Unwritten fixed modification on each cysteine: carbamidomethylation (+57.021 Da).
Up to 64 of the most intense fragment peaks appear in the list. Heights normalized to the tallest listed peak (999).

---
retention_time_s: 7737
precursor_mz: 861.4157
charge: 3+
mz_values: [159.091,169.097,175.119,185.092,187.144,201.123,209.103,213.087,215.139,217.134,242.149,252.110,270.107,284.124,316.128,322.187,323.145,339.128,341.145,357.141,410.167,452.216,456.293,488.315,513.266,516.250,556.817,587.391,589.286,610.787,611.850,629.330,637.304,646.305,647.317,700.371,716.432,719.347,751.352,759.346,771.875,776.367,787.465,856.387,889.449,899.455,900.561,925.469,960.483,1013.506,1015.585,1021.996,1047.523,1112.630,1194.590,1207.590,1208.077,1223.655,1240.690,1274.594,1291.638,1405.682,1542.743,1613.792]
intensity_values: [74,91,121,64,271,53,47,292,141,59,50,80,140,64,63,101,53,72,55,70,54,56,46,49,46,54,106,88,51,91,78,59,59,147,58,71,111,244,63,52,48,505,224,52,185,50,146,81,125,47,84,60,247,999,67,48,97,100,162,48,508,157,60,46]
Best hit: APDGSIWEIAHNPFSALGPNGEFR 99%
PTMs: none
Formula: C117H168N32O35
Calculated monoisotopic mass: 2581.2350 Da
Matched intensity: 53%
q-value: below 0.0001
Source protein: Glyoxalase family protein (SPO1287, Q5LTX3)
Taxon: Ruegeria pomeroyi
Fragment annotation: 175.119 = y1 | 322.187 = y2 | 719.347 = y6 | 776.367 = y7 | 889.449 = y8 | 960.483 = y9 | 1047.523 = y10 | 1194.590 = y11 | 1291.638 = y12 | 1405.682 = y13 | 1542.743 = y14 | 771.875 = y14++ | 1613.792 = y15 | 1207.590 = y22++ | 169.097 = b2 | 284.124 = b3 | 341.145 = b4 | 856.387 = b8 | 589.286 = b11++ | 646.305 = b12++ | 759.346 = y7-NH3 | 410.167 = b5-H2O | 637.304 = b12-H2O++ | 185.092 = internal PD-CO | 201.123 = internal SI | 209.103 = internal AH | 213.087 = internal PD | 242.149 = internal ALG | 252.110 = internal HN | 270.107 = internal PDG | 316.128 = internal WE | 323.145 = internal AHN | 357.141 = internal PDGS | 159.091 = Imm-W
Looks chimeric with: TLSTMLAQAGGVTIQPDIAEVTVIR [z=3] - 215.139 = b2 | 488.315 = y4 | 587.391 = y5 | 716.432 = y6 | 787.465 = y7 | 1112.630 = y10 | 1240.690 = y11

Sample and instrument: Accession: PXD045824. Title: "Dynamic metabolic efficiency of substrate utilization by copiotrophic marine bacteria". The study's record names Alteromonas macleodii and Ruegeria pomeroyi DSS-3. Sample conditions: strain: DSS-3; material: cells; medium: acetate. Proteolysis was carried out with trypsin. The data come from Orbitrap Fusion.